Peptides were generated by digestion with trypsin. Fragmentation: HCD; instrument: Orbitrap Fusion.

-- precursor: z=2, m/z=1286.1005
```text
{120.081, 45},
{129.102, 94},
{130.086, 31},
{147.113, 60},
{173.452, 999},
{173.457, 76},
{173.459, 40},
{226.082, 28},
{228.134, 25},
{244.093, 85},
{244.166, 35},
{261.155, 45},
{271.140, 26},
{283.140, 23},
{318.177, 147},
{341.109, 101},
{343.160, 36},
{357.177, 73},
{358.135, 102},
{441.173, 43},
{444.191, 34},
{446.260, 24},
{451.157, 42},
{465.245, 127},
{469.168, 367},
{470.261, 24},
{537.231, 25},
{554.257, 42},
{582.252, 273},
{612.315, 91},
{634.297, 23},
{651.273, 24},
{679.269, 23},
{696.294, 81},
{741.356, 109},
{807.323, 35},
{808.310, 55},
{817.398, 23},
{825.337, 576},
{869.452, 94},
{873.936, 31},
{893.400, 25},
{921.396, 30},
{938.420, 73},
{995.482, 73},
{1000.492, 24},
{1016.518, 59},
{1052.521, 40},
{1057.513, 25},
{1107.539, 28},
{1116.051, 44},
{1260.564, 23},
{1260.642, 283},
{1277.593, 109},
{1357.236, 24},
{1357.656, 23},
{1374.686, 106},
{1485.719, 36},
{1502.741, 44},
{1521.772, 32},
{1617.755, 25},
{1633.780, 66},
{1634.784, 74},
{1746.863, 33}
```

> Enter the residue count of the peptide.
It contains 21 residues.

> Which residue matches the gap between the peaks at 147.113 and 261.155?
Peak-to-peak difference 114.042; matches asparagine (N), residue mass 114.043.

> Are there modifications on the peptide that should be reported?
Yes. Modification(s): cyclisation to pyroglutamate on the N-terminus.

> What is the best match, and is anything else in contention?
[Gln->pyro-Glu]-QNDQLNELMQNPFFKEFFGNK, probability 0.99

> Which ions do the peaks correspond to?
y1 at 147.113, y2 at 261.155, y3 at 318.177, y4 at 465.245, y5 at 612.315, y6 at 741.356, y7 at 869.452, y8 at 1016.518, y10 at 1260.642, y11 at 1374.686, y12 at 1502.741, y13 at 1633.780, y13 2+ at 817.398, y14 at 1746.863, y14 2+ at 873.936, y16 2+ at 995.482, y18 2+ at 1116.051, b2 at 226.082, b3 at 341.109, b4 at 469.168, b5 at 582.252, b6 at 696.294, b7 at 825.337, b8 at 938.420, y1-H2O at 129.102, y1-NH3 at 130.086, y11-NH3 at 1357.656, y12-NH3 at 1485.719, y18-NH3 2+ at 1107.539, b4-H2O at 451.157, b6-NH3 at 679.269, b7-H2O at 807.323, b7-NH3 at 808.310, b8-NH3 at 921.396, a4 at 441.173, a5 at 554.257, p-NH3 2+ at 1277.593, internal LN at 228.134, internal DQ at 244.093, internal DQL at 357.177, internal NDQ at 358.135, internal LNEL at 470.261, F immonium at 120.081, y13 isotope at 1634.784

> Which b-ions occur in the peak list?
b2, b3, b4, b5, b6, b7 and b8.